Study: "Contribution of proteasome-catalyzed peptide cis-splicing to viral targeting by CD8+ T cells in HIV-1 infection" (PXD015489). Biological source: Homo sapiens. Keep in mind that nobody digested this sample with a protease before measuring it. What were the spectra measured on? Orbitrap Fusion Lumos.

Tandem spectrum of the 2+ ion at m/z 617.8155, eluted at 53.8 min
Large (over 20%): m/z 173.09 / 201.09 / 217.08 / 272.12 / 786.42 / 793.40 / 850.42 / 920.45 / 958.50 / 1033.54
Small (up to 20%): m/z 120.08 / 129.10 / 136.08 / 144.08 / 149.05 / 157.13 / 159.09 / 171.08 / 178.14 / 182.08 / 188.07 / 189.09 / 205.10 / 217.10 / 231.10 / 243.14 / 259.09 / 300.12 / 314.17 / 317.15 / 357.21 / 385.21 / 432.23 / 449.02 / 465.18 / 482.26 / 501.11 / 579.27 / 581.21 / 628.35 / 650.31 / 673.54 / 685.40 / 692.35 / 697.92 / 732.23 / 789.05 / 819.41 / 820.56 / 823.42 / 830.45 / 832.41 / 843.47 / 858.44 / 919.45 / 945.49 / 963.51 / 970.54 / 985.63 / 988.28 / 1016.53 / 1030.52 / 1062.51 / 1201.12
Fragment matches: 205.10 (y1); 432.23 (y3); 579.27 (y4); 692.35 (y5); 793.40 (y6); 850.42 (y7); 963.51 (y8); 482.26 (y8^2); 201.09 (b2); 272.12 (b3); 385.21 (b4); 1030.52 (b10); 628.35 (y5-CH4SO); 786.42 (y7-CH4SO); 832.41 (y7-H2O); 945.49 (y8-H2O); 970.54 (y9-CH4SO); 1016.53 (y9-H2O); 173.09 (a2); 357.21 (a4); 314.17 (int EAL); 159.09 (W immonium)
Top hit: AEALGTLM(ox)RAW
How sure: confident, 99%
Formula: C54H87N15O16S; Monoisotopic mass: 1233.6176 Da; Error: -0.9 ppm; Share of listed intensity explained: 52%; Bonds covered: 8 of 10; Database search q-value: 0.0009; From protein: D-3-phosphoglycerate dehydrogenase (PHGDH, O43175); Protein positions: 336-346; Organism: Homo sapiens; Residues whose order the peaks leave open: A1-E2, R9-A10